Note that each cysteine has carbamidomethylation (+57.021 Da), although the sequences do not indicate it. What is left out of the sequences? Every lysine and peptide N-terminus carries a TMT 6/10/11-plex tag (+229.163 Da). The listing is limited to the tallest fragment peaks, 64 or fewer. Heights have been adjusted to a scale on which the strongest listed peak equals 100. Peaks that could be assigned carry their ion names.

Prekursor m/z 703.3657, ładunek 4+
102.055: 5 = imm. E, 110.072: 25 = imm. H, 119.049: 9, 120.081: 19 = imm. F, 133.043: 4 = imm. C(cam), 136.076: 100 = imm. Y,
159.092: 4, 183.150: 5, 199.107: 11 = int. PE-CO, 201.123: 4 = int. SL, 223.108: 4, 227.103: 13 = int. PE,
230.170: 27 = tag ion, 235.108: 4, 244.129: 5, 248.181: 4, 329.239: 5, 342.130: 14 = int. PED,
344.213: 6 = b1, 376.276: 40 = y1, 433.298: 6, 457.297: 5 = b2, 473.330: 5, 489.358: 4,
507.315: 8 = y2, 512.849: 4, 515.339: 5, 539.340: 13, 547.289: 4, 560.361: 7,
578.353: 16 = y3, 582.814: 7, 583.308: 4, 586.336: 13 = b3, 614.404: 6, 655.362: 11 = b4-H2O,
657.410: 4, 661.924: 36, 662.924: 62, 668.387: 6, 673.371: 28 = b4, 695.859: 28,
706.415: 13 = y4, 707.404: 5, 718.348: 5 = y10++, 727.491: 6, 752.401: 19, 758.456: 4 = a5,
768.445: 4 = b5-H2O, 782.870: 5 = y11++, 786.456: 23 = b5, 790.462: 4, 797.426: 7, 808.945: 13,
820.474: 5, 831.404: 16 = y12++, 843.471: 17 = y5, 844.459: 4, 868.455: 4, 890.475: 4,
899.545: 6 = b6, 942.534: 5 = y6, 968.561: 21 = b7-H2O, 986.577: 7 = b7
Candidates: {"NLESLLSYPEDFACVHQAMK": "99%"}
Intensity explained: 61% | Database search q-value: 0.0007 | Source protein: Serpin domain-containing protein (SERPING1, A0ABI7Y7Z6) | Position in protein: 204-223 | Protein's organism: Felis catus | Neutral mass: 2809.434 Da | Stretches of unproven order: D11-C14

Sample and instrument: organism=Felis catus. Conditions of this sample: material: serum. Proteolysis: trypsin. Data acquired on Q Exactive.